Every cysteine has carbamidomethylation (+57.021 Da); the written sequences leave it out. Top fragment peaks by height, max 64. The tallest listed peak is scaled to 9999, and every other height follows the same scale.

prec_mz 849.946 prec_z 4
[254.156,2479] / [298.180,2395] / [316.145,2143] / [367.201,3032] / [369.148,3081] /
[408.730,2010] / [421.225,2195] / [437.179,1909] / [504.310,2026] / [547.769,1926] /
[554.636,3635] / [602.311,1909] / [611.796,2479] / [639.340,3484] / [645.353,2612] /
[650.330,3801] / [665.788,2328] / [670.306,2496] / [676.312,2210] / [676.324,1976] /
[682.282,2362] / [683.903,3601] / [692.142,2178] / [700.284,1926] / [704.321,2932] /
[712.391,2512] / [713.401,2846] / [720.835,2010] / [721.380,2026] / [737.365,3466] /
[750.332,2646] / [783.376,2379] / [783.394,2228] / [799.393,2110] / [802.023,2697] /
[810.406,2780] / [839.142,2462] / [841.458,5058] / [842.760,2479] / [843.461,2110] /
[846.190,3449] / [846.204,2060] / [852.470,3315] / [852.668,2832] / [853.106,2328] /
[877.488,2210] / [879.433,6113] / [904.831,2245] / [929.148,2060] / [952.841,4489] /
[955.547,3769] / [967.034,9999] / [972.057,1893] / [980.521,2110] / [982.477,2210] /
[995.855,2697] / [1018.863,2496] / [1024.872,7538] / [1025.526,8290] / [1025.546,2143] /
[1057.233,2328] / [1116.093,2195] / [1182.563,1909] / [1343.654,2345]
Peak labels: nothing assigned
Sequences that fit: none found
Measured neutral mass: 3395.755 Da

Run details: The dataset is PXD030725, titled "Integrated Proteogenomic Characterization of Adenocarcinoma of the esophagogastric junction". This sample is of Homo sapiens origin. Proteolysis was carried out with trypsin. The mass spectrometer used for acquisition was autoflex.